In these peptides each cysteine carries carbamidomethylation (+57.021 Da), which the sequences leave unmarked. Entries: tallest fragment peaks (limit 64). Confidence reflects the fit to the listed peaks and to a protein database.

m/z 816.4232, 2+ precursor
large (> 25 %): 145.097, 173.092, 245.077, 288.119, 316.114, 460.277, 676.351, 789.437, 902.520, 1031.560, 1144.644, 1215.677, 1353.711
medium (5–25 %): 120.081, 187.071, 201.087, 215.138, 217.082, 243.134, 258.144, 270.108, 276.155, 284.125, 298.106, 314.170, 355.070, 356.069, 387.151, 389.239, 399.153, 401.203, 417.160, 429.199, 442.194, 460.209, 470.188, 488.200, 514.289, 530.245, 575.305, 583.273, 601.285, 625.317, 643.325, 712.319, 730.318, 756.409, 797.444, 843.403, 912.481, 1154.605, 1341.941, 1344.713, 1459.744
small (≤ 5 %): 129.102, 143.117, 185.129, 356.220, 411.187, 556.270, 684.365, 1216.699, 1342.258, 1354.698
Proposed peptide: TADEALELITDAIEK
Probability: 99%
Runners-up: -
Mods: none
Formula: C70H118N16O28
Calculated mass: 1630.8301 Da
Matched intensity: 84%
Bond coverage: 12 of 14
Protein match: Enolase (BJF96_g7533, A0A2J8FR21)
Residues: 220-234
Taxon: Verticillium dahliae
Precursor neutral mass: 1630.832 Da
Specificity: one end was not made by the enzyme
Residues the ladder does not order: T1-A2, E14-K15
Marked peaks: 129.102 is y1-H2O; 145.097 is a2; 173.092 is b2; 185.129 is internal AL; 187.071 is internal AD; 201.087 is internal EA; 215.138 is internal IT; 217.082 is internal TD; 243.134 is internal LE; 245.077 is internal DE; 258.144 is y2-H2O; 270.108 is b3-H2O; 276.155 is y2; 288.119 is b3; 314.170 is internal EAL; 316.114 is internal ADE; 356.220 is internal LEL; 387.151 is internal ADEA; 389.239 is y3; 399.153 is b4-H2O; 401.203 is internal ITDA; 417.160 is b4; 429.199 is internal DEAL; 460.277 is y4; 470.188 is b5-H2O; 488.200 is b5; 575.305 is y5; 583.273 is b6-H2O; 601.285 is b6; 676.351 is y6; 712.319 is b7-H2O; 730.318 is b7; 789.437 is y7; 843.403 is b8; 902.520 is y8; 1031.560 is y9; 1144.644 is y10; 1215.677 is y11; 1344.713 is y12; 1459.744 is y13

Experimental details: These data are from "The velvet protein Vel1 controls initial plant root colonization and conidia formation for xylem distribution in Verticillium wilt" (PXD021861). Species of origin: Verticillium dahliae JR2. The sample: strain: JR2; material: mycelium; medium: potato dextrose medium; time: 72 h growth; extract: GFP-Trap affinity pull-down. Proteolytic enzyme: trypsin. Instrument used: Q Exactive HF. Where isotope peaks gave a fragment's charge, it was converted to its singly charged m/z.